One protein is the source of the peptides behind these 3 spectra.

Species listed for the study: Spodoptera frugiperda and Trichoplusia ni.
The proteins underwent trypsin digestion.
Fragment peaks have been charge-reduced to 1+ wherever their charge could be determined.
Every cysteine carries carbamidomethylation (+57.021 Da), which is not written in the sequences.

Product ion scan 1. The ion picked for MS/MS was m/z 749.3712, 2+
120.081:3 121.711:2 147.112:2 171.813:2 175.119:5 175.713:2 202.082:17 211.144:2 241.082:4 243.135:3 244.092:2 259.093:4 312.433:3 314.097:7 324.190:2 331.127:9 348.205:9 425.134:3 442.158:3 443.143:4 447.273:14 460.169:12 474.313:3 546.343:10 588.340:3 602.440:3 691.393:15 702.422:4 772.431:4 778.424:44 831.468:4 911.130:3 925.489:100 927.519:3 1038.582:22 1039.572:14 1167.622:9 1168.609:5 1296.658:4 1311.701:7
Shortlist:
- SNEEIFSGFQALR - 99%
Assigned peaks: 120.08 is immonium F, 175.12 is y1+, 202.08 is b2+, 241.08 is int(EE-H2O), 243.14 is int(EI), 244.09 is int(NE), 259.09 is int(EE), 314.10 is b3-NH3+, 331.13 is b3+, 442.16 is b4-H2O+, 443.14 is b4-NH3+, 460.17 is b4+, 691.39 is y6+, 778.42 is y7+, 925.49 is y8+, 1038.58 is y9+, 1167.62 is y10+, 1296.66 is y11+

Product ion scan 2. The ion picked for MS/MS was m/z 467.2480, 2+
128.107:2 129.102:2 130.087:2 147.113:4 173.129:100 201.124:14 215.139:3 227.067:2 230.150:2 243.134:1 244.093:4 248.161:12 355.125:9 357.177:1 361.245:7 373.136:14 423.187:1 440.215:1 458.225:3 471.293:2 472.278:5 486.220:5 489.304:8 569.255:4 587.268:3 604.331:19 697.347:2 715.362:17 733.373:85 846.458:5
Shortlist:
- SLEDQLTK - 99%
Assigned peaks: 129.10 is y1-H2O+, 130.09 is y1-NH3+, 147.11 is y1+, 173.13 is a2+, 201.12 is b2+, 215.14 is int(LT), 230.15 is y2-H2O+, 243.13 is int(LE), 244.09 is int(DQ), 248.16 is y2+, 355.13 is int(EDQ-H2O), 357.18 is int(DQL), 361.25 is y3+, 373.14 is int(EDQ), 458.23 is int(DQLT), 471.29 is y4-H2O+, 472.28 is y4-NH3+, 486.22 is int(LEDQ), 489.30 is y4+, 604.33 is y5+, 715.36 is y6-H2O+, 733.37 is y6+, 846.46 is y7+

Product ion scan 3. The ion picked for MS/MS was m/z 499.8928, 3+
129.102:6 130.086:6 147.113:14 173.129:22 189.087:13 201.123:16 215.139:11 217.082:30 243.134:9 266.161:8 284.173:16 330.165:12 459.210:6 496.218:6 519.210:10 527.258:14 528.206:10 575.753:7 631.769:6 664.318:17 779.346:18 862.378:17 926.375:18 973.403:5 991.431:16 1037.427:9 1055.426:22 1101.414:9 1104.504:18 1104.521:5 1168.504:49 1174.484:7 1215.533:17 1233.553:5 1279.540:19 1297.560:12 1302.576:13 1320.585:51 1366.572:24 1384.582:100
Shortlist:
- ISELEM[Oxidation]DHNEHK - 99%
Assigned peaks: 129.10 is y1-H2O+, 130.09 is y1-NH3+, 147.11 is y1+, 173.13 is a2+, 189.09 is int(SE-CO), 201.12 is b2+, 215.14 is int(EL-CO), 217.08 is int(SE), 243.13 is int(EL), 266.16 is y2-H2O+, 284.17 is y2+, 330.17 is b3+, 459.21 is int(SELE), 519.21 is y8-H2O++, 527.26 is y4+, 575.75 is y9-H2O++, 664.32 is y5+, 779.35 is y6+, 862.38 is y7-CH4SO+, 926.38 is y7+, 991.43 is y8-CH4SO+, 1037.43 is y8-H2O+, 1055.43 is y8+, 1104.50 is y9-CH4SO+, 1168.50 is y9+, 1233.55 is y10-CH4SO+, 1279.54 is y10-H2O+, 1297.56 is y10+, 1320.59 is y11-CH4SO+, 1366.57 is y11-H2O+, 1384.58 is y11+

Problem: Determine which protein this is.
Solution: Prefoldin subunit 2 (LOC113505915, A0A7E5WVM7, Trichoplusia ni).

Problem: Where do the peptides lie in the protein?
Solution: SNEEIFSGFQALR (14-26), ISELEMDHNEHK (36-47), SLEDQLTK (95-102).

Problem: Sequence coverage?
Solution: The peptides cover 33 of the 143 residues, i.e. 23%.